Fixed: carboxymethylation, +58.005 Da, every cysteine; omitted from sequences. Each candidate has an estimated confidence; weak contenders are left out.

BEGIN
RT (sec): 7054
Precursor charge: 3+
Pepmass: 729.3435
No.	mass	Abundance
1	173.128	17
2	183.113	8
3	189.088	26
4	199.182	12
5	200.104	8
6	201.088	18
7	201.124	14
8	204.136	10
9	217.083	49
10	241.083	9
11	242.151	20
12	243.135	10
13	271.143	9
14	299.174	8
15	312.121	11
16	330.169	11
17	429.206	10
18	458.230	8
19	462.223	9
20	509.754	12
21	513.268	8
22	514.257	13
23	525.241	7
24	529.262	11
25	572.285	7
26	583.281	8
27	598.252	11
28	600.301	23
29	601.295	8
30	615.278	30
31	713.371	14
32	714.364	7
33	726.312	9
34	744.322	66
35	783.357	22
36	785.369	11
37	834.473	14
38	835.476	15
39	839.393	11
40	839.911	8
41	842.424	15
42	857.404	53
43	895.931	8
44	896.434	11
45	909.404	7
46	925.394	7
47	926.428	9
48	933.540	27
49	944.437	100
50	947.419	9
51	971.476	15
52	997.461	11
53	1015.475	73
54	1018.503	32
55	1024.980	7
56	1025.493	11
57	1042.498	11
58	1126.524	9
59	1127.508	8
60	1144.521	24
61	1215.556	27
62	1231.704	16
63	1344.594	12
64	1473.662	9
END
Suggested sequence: SEIQAALEEAEASLEH(+15.99)EEGK
Match confidence: uncertain
Close rivals: SELQAALEEAEASLEH(+15.99)EEGK - uncertain
Measured neutral mass: 2185.009 Da
Explained peaks (best match): internal SL-CO = 173.128; internal SL-H2O = 183.113; a2+ = 189.088; internal QA = 200.104; internal EA = 201.088; internal SL = 201.124; y2+ = 204.136; b2+ = 217.083; internal IQ = 242.151; internal EI = 243.135; internal QAA = 271.143; b3+ = 330.169; y7++ = 429.206; b4+ = 458.230; y4+ = 462.223; b5+ = 529.262; b6-NH3+ = 583.281; y5-NH3+ = 598.252; b6+ = 600.301; y5+ = 615.278; y6-H2O+ = 726.312; y6+ = 744.322; y7-H2O+ = 839.393; b8+ = 842.424; y7+ = 857.404; y8-H2O+ = 926.428; y8+ = 944.437; b9+ = 971.476; y9-H2O+ = 997.461; y9+ = 1015.475; b10-NH3+ = 1025.493; b10+ = 1042.498; y10-H2O+ = 1126.524; y10-NH3+ = 1127.508; y10+ = 1144.521; y11+ = 1215.556; y12+ = 1344.594; y13+ = 1473.662

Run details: Species: Sus scrofa. The sample was digested using trypsin. The data come from Orbitrap Fusion.